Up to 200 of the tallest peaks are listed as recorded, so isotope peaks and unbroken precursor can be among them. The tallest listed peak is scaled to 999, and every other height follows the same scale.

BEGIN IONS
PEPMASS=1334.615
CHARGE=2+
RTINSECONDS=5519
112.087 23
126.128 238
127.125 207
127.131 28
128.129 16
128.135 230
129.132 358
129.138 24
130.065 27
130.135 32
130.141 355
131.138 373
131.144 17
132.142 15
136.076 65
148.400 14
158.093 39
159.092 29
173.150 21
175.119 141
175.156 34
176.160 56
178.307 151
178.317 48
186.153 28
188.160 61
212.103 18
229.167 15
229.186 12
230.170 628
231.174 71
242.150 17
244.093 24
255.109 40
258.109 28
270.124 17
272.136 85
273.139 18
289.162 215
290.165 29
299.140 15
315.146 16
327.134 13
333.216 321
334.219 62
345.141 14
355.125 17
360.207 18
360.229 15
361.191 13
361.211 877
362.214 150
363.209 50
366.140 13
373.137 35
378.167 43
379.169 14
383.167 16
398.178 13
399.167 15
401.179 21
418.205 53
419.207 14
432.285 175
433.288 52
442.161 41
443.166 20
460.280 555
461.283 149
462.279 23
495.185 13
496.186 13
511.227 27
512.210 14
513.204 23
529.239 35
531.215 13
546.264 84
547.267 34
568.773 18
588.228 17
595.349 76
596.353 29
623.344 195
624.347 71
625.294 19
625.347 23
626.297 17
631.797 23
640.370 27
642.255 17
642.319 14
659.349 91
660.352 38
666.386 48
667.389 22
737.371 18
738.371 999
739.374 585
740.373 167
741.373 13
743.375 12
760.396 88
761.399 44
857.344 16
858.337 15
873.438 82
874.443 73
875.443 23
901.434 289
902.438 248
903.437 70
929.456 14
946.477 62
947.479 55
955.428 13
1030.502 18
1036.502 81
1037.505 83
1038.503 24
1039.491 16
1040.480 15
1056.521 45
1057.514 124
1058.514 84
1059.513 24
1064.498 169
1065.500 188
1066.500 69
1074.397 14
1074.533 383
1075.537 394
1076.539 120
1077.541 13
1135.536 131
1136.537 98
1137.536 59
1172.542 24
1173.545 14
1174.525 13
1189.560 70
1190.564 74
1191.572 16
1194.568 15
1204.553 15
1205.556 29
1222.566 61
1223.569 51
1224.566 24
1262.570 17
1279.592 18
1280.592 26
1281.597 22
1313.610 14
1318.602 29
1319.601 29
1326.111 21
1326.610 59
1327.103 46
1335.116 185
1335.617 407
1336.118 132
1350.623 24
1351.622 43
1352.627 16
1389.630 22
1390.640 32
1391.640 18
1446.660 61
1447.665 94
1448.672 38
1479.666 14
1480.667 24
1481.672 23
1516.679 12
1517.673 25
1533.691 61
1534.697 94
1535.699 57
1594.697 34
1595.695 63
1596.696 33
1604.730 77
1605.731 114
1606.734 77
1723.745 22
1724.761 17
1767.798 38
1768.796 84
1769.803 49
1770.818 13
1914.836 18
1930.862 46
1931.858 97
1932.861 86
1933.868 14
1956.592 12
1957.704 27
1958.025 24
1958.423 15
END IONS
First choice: [TMT6plex]-MVYDYYASGAEDQWTLQENR
Chance of being right: 99%
Calculated monoisotopic mass: 2667.2114 Da; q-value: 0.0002; Order taken from the database: none
Assignments:
ion	m/z
Imm-R-NH3	112.087
reporter	126.128
reporter	127.125
reporter	127.131
reporter	128.129
reporter	128.135
reporter	129.132
reporter	129.138
reporter	130.135
reporter	130.141
reporter	131.138
reporter	131.144
reporter 13C	132.142
Imm-Y	136.076
y1-NH3	158.093
Imm-W	159.092
y1	175.119
tag ion	230.170
tag ion 13C	231.174
internal LQ	242.150
internal DQ	244.093
internal QE	258.109
y2-NH3	272.136
y2-NH3 13C	273.139
y2	289.162
y2 13C	290.165
internal YY-CO	299.140
internal QW	315.146
internal YY	327.134
a1	333.216
a1 13C	334.219
internal SGAE	345.141
internal EDQ-H2O	355.125
b1	361.211
b1 13C	362.214
internal EDQ	373.137
internal VYD	378.167
internal VYD 13C	379.169
y3-NH3	401.179
y3	418.205
y3 13C	419.207
a2	432.285
a2 13C	433.288
internal YDY	442.161
internal YDY 13C	443.166
b2	460.280
b2 13C	461.283
y4-NH3	529.239
y4	546.264
y4 13C	547.267
a3	595.349
a3 13C	596.353
b3	623.344
b3 13C	624.347
b3 13C2	625.347
y5-NH3	642.319
y5	659.349
y5 13C	660.352
b4	738.371
b4 13C	739.374
b4 13C2	740.373
b4 13C3	741.373
y6-NH3	743.375
y6	760.396
y6 13C	761.399
a5	873.438
a5 13C	874.443
a5 13C2	875.443
b5	901.434
b5 13C	902.438
b5 13C2	903.437
y7-NH3	929.456
y7	946.477
y7 13C	947.479
a6	1036.502
a6 13C	1037.505
a6 13C2	1038.503
y8-H2O	1056.521
y8-NH3	1057.514
y8-NH3 13C	1058.514
y8-NH3 13C2	1059.513
b6	1064.498
b6 13C	1065.500
b6 13C2	1066.500
y8	1074.533
y8 13C	1075.537
y8 13C2	1076.539
y8 13C3	1077.541
b7	1135.536
b7 13C	1136.537
b7 13C2	1137.536
y9-NH3	1172.542
y9-NH3 13C	1173.545
y9	1189.560
y9 13C	1190.564
y9 13C2	1191.572
a8	1194.568
b8-H2O	1204.553
b8	1222.566
b8 13C	1223.569
b8 13C2	1224.566
b9	1279.592
b9 13C	1280.592
b9 13C2	1281.597
y10	1318.602
y10 13C	1319.601
p-NH3++	1326.111
p-NH3++ 13C	1326.610
p-NH3++ 13C2	1327.103
b10	1350.623
y11	1389.630
y11 13C	1390.640
y11 13C2	1391.640
y12	1446.660
y12 13C	1447.665
y12 13C2	1448.672
b11	1479.666
b11 13C	1480.667
b11 13C2	1481.672
y13-NH3	1516.679
y13	1533.691
y13 13C	1534.697
y13 13C2	1535.699
b12	1594.697
b12 13C	1595.695
b12 13C2	1596.696
y14	1604.730
y14 13C	1605.731
y14 13C2	1606.734
y15	1767.798
y16	1930.862
y16 13C	1931.858
y16 13C2	1932.861
y16 13C3	1933.868

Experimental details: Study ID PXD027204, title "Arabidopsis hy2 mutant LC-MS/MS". Sample source (organism): Arabidopsis thaliana. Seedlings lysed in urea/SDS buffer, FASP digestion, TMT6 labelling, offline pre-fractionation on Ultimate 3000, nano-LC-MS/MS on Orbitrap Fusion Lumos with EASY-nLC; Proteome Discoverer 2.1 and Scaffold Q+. The digestion used trypsin. The measurements used Orbitrap Fusion Lumos as the mass spectrometer and HCD for fragmentation.